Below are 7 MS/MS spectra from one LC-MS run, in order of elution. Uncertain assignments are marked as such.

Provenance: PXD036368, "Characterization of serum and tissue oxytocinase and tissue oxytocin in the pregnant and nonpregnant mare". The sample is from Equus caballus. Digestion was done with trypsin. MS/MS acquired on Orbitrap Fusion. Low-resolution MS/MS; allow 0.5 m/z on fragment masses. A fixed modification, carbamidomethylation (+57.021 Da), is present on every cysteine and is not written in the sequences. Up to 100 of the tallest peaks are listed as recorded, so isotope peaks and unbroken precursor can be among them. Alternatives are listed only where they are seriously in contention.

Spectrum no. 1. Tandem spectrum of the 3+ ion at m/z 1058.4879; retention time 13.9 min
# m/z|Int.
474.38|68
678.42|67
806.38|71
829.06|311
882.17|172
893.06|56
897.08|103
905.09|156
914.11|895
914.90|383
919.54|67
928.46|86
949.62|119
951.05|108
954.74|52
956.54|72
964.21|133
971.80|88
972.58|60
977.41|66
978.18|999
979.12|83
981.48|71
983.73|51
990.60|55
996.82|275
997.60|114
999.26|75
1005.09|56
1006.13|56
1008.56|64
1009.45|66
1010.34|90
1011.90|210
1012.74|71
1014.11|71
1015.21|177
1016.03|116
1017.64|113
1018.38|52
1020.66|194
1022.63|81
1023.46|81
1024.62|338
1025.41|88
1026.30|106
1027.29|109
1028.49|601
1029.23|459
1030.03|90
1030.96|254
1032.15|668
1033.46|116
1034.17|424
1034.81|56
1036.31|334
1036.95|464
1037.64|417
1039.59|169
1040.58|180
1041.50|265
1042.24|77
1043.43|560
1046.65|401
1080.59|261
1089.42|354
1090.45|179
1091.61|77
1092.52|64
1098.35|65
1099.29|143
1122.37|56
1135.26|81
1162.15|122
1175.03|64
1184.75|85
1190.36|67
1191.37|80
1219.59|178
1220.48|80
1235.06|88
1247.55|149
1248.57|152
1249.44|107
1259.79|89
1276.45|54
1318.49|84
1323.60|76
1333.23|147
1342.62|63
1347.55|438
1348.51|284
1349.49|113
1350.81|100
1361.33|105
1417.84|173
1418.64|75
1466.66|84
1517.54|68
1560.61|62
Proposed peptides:
1. GGAGPP[Oxidation]GP[Oxidation]EGGKGPAGAP[Oxidation]GPP[Oxidation]GAAGTP[Oxidation]GLQGM[Oxidation]P[Oxidation]GER 45%
2. GGAGPP[Oxidation]GPEGGKGP[Oxidation]AGAP[Oxidation]GPP[Oxidation]GAAGTP[Oxidation]GLQGM[Oxidation]P[Oxidation]GER 10%
3. GGAGP[Oxidation]P[Oxidation]GPEGGKGPAGAP[Oxidation]GPP[Oxidation]GAAGTP[Oxidation]GLQGM[Oxidation]P[Oxidation]GER 5%
Same sequence; the site is what is uncertain.
Interpreted peaks under the best match: y21 2+ = 978.18 | y19 2+ = 914.11 | b26 2+ = 1043.43 | b17 = 1347.55 | y10 = 1089.42 | y17 2+ = 829.06 | b17 isotope = 1348.51 | y34 3+ = 1020.66 | y10 isotope = 1090.45 | b15 = 1219.59 | y31 2+ = 1417.84 | y35 3+ = 1039.59 | y19-H2O 2+ = 905.09 | b30 2+ or a16 = 1248.57 | y12 = 1247.55 | b24 2+ = 964.21 | y20 2+ = 949.62 | b13-H2O = 1033.46 | y30 2+ = 1361.33 | b32 2+ = 1350.81 | b23 2+ = 928.46 | b29 2+ = 1184.75 | y13 = 1318.49 | y32 2+ = 1466.66 | b15 isotope = 1220.48 | y7 = 806.38 | y4 = 474.38 | b19 = 1517.54 | y6 = 678.42 | y11 = 1190.36 | b12-NH3 = 977.41 | b22 2+ = 893.06

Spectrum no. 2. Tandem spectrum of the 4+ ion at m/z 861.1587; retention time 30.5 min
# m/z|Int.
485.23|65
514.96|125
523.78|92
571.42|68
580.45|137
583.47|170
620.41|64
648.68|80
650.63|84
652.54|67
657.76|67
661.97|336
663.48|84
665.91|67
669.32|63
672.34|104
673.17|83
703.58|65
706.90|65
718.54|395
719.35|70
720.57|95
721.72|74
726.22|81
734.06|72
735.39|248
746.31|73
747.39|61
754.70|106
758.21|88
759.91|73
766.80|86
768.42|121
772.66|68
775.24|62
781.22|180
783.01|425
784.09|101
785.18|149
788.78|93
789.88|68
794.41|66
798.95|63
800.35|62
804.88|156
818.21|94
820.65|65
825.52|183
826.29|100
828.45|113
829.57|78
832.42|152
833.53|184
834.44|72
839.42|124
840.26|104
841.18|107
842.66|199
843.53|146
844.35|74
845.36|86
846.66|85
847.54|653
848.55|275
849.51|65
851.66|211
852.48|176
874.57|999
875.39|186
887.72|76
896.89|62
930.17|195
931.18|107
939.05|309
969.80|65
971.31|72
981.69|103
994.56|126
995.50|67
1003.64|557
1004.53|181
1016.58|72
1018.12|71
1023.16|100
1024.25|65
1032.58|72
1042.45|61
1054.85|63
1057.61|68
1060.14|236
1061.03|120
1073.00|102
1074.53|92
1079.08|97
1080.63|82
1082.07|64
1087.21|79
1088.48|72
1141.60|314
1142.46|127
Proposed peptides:
1. DERPHFYTLYLEEPDSSGHSHGPVSSEVIR isolated at M+1 99%
Modified residues: none | Intensity explained: 35%
Interpreted peaks: y17 2+ = 874.57 | b13 2+ = 847.54 | y19 2+ = 1003.64 | b12 2+ = 783.01 | b11 2+ = 718.54 | b10 2+ = 661.97 | y21 2+ = 1141.60 | y18 2+ = 939.05 | y20 2+ or b18-H2O 2+ = 1060.14 | b9 2+ = 580.45 | y15 2+ = 768.42 | b8 2+ = 523.78 | y10 = 1080.63

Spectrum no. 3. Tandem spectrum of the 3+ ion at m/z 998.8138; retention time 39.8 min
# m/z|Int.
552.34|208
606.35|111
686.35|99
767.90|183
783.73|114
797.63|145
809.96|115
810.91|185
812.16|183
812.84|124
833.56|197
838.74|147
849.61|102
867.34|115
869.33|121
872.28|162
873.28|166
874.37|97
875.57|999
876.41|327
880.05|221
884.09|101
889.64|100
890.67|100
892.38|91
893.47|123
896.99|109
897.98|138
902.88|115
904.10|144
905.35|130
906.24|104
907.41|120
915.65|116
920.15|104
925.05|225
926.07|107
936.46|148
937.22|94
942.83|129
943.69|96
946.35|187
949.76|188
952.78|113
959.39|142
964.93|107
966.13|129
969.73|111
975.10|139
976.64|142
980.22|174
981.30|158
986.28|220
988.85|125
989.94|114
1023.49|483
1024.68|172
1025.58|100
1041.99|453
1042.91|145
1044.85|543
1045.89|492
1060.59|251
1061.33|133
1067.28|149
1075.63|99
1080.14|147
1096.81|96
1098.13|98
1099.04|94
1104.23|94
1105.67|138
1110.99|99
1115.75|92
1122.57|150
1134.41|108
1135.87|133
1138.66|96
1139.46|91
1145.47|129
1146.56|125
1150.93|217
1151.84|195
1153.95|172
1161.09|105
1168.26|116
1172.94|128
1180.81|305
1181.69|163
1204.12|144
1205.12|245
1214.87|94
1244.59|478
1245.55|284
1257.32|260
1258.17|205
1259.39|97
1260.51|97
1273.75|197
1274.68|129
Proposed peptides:
1. KEELGELFAQVPSQGEEVGDM[Oxidation]DLSIEK isolated at M+1 90%
Modified residues: oxidation on M21 | Intensity explained: 19%
Interpreted peaks: y16 2+ = 875.57 | y9 = 1023.49 | b11 = 1244.59 | b11 isotope = 1245.55 | y17 2+ = 925.05 | b8 = 946.35 | y10 = 1122.57 | b17 2+ = 936.46 | b10 or b21 2+ = 1145.47 | b6 or y6-H2O = 686.35 | y20 2+ = 1098.13

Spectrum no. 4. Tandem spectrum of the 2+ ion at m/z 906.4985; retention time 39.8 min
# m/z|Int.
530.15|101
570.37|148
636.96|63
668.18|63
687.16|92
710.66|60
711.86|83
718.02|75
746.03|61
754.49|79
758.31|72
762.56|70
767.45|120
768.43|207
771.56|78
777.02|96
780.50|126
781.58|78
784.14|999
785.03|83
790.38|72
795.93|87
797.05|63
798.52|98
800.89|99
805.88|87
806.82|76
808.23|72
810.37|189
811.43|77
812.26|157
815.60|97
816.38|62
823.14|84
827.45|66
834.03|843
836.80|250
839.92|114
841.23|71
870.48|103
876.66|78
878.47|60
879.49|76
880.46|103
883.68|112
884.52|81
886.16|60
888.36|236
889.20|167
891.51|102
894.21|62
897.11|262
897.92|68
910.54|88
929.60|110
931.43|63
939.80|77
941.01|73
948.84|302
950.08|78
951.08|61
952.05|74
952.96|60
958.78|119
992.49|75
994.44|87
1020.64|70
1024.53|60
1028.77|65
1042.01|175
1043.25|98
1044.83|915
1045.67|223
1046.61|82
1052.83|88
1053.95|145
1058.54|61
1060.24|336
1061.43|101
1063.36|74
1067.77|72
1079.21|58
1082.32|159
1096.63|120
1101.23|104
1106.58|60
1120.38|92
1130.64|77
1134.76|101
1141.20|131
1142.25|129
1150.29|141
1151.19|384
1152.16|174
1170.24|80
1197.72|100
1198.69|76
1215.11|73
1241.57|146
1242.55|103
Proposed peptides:
1. AEYLHTWGGLLPVINK isolated at M+1 60%
Interpreted peaks: prec-H2O 2+ = 897.11 | y5 = 570.37 | b11 = 1241.57 | y10 = 1096.63 | b11 isotope = 1242.55 | y15 2+ = 870.48 | y11 = 1197.72 | y9 = 910.54 | y11 isotope = 1198.69

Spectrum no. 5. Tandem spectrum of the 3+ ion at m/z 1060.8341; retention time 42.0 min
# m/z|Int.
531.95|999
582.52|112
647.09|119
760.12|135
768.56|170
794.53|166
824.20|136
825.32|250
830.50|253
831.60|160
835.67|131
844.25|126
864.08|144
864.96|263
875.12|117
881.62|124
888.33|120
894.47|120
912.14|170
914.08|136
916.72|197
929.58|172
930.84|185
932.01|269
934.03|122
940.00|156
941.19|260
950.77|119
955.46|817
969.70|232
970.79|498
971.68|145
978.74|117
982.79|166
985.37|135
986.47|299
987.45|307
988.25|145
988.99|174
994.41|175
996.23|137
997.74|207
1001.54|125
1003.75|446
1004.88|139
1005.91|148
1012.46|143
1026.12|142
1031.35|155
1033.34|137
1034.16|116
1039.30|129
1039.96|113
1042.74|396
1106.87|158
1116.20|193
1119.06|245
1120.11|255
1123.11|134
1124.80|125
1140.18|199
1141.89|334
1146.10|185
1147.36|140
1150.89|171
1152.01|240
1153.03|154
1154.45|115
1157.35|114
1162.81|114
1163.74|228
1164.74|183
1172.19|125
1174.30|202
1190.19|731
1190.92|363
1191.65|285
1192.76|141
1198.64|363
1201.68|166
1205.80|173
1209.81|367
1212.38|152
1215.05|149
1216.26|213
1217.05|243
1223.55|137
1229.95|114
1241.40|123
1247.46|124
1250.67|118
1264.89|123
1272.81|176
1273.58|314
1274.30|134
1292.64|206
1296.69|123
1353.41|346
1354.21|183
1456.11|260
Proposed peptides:
1. GNVGM[Oxidation]NCQQALQTLIQETDPGADYRIDR isolated at M+1 80%
Interpreted peaks: y9 2+ = 531.95 | y25 3+ = 970.79 | y26 3+ = 1003.75 | y23 2+ = 1353.41 | y16 2+ = 932.01 | y20 2+ = 1152.01 | y21 2+ = 1216.26 | y17 2+ = 996.23 | b22 2+ = 1172.19 | y15 2+ = 881.62

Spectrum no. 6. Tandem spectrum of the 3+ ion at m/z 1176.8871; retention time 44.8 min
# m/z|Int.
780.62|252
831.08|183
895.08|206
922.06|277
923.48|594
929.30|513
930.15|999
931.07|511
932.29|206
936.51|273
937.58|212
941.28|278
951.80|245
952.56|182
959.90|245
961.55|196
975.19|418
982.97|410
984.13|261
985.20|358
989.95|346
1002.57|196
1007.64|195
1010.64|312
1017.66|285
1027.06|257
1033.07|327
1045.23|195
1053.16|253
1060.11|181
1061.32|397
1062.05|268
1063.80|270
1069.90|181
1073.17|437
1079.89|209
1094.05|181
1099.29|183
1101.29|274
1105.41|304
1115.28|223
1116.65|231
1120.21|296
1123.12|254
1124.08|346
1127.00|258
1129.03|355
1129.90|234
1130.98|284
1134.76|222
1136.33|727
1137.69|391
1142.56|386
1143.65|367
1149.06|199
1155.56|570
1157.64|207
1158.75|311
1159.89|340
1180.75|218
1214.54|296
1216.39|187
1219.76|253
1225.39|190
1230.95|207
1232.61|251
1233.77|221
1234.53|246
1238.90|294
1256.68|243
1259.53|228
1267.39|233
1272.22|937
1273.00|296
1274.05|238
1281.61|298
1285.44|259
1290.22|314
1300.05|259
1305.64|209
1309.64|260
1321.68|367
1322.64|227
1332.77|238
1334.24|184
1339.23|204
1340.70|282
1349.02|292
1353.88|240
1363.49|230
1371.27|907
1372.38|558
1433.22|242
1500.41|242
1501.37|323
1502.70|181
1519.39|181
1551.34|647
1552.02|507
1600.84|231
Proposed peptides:
1. TPEVTCVVVDVSQENPDVKFNWYM[Oxidation]DGVEVR isolated at M+1 35%
Interpreted peaks: y21 2+ = 1272.22 | y23 2+ = 1371.27 | y26 2+ = 1551.34 | y22 2+ = 1321.68 | b18 2+ = 985.20 | y20 2+ = 1214.54 | y27 2+ = 1600.84

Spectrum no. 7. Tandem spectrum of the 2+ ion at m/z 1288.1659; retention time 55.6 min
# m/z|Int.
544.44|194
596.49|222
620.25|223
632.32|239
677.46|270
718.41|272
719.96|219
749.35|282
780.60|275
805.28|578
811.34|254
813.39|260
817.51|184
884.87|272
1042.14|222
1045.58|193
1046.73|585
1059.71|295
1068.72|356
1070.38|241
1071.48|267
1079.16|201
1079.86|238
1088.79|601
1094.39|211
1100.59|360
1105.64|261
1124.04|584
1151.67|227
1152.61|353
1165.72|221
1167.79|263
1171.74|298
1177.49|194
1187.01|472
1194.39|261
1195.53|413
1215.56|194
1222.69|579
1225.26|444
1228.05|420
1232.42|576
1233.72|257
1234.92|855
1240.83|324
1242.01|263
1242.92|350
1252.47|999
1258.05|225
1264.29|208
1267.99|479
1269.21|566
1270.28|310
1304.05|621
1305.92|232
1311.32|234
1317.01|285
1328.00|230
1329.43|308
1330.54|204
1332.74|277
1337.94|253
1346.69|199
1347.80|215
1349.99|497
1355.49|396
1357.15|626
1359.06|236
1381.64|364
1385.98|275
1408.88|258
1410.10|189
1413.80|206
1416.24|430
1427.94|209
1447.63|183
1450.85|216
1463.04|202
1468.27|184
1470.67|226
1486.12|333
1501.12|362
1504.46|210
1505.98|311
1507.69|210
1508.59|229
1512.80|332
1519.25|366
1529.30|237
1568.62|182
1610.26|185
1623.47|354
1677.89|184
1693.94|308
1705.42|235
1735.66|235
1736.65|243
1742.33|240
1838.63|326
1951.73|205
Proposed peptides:
1. LLTAPELTLDQWFQLSSSGPNTR isolated at M+1 60%
Interpreted peaks: y19 2+ = 1088.79 | y20 2+ = 1124.04 | y8 = 805.28 | b11 = 1195.53 | b12 = 1381.64 | y7 = 718.41 | a8 = 811.34 | y15 isotope = 1736.65 | y15 = 1735.66 | y13 isotope = 1508.59 | y13 = 1507.69 | y5 = 544.44 | b11-H2O = 1177.49